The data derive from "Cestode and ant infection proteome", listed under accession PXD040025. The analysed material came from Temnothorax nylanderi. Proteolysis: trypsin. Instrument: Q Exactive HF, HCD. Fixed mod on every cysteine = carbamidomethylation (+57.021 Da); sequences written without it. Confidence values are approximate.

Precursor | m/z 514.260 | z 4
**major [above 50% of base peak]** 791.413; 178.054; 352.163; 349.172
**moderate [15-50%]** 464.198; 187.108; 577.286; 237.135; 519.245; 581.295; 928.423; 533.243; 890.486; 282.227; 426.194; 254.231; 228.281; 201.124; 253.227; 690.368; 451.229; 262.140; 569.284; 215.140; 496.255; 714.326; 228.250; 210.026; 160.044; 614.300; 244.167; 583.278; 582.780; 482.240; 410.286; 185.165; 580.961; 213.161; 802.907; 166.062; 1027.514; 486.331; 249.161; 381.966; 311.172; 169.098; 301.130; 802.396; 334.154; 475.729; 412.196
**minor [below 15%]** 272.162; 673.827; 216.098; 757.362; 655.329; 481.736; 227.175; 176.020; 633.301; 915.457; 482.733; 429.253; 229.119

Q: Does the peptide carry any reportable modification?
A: The answer is no.

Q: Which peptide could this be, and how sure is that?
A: {"VDVHYIEGNHVTILDSDK": "very high, 99%"}

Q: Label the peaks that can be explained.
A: 262.140 (y2+) | 349.172 (y3+) | 464.198 (y4+) | 577.286 (y5+) | 690.368 (y6+) | 791.413 (y7+) | 890.486 (y8+) | 802.396 (y14++) | 580.961 (y15+++) | 451.229 (b4+) | 614.300 (b5+) | 582.780 (b10++) | 569.284 (b15+++) | 655.329 (y12-H2O++) | 673.827 (b12-H2O++) | 187.108 (a2+) | 1027.514 (parent++) | 352.163 (int. DVH) | 581.295 (y15+++ isotope) | 583.278 (b10++ isotope)

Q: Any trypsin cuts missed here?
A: No site was missed.

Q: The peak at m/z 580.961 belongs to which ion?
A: The signal at m/z 580.961 corresponds to y15+++, namely the last 15 residues (HYIEGNHVTILDSDK), charge 3+.

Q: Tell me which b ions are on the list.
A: b4, b5, b10 and b15.